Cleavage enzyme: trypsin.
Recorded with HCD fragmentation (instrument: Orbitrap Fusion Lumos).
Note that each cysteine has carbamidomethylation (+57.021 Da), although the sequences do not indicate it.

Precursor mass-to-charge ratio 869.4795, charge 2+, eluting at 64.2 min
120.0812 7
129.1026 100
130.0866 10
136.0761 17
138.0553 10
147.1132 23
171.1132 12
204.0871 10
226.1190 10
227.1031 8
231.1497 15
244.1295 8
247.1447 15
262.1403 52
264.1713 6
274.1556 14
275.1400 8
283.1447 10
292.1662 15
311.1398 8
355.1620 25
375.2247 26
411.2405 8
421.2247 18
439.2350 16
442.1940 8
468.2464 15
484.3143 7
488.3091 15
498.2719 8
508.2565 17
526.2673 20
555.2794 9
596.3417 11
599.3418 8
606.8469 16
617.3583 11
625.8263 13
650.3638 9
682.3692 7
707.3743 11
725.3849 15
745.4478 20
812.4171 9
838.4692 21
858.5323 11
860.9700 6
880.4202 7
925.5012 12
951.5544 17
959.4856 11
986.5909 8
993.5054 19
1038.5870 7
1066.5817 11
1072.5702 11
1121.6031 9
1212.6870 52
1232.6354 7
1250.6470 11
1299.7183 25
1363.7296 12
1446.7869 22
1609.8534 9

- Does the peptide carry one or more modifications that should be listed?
  No modifications to list.

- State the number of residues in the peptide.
  Its length is 14 residues.

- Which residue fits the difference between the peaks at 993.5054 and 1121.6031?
  Observed difference: 128.0977. Matching residue: lysine (K). Residue mass: 128.0950.

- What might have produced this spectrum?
  KYFSPEQLKEIIDK
Reliability: 0.99

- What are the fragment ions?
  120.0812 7 F immonium
129.1026 100 y1-18
130.0866 10 y1-17
136.0761 17 Y immonium
138.0553 10 unassigned
147.1132 23 y1
171.1132 12 unassigned
204.0871 10 unassigned
226.1190 10 unassigned
227.1031 8 internal PE
231.1497 15 unassigned
244.1295 8 y2-18
247.1447 15 unassigned
262.1403 52 y2
264.1713 6 a2
274.1556 14 b2-18
275.1400 8 b2-17
283.1447 10 internal YF-28
292.1662 15 b2
311.1398 8 internal YF
355.1620 25 internal PEQ
375.2247 26 y3
411.2405 8 a3
421.2247 18 b3-18
439.2350 16 b3
442.1940 8 internal SPEQ
468.2464 15 internal PEQL
484.3143 7 internal LKEI
488.3091 15 y4
498.2719 8 a4
508.2565 17 b4-18
526.2673 20 b4
555.2794 9 unassigned
596.3417 11 internal PEQLK
599.3418 8 y5-18
606.8469 16 y10(2+)
617.3583 11 y5
625.8263 13 b10(2+)
650.3638 9 y11(2+)
682.3692 7 b11(2+)
707.3743 11 unassigned
725.3849 15 internal PEQLKE
745.4478 20 y6
812.4171 9 unassigned
838.4692 21 unassigned
858.5323 11 y7
860.9700 6 precursor-17(2+)
880.4202 7 b7
925.5012 12 unassigned
951.5544 17 unassigned
959.4856 11 unassigned
986.5909 8 y8
993.5054 19 b8
1038.5870 7 unassigned
1066.5817 11 unassigned
1072.5702 11 unassigned
1121.6031 9 b9
1212.6870 52 y10
1232.6354 7 b10-18
1250.6470 11 b10
1299.7183 25 y11
1363.7296 12 b11
1446.7869 22 y12
1609.8534 9 y13

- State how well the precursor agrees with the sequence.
  That is an error of +5.5 ppm, since the calculated m/z is 869.4747.

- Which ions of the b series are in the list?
  b2, b3, b4, b7, b8, b9, b10 and b11.

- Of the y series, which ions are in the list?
  y1, y2, y3, y4, y5, y6, y7, y8, y10, y11, y12 and y13.

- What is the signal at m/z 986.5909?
  m/z 986.5909 corresponds to y8, i.e. the last 8 residues (QLKEIIDK), charge 1+.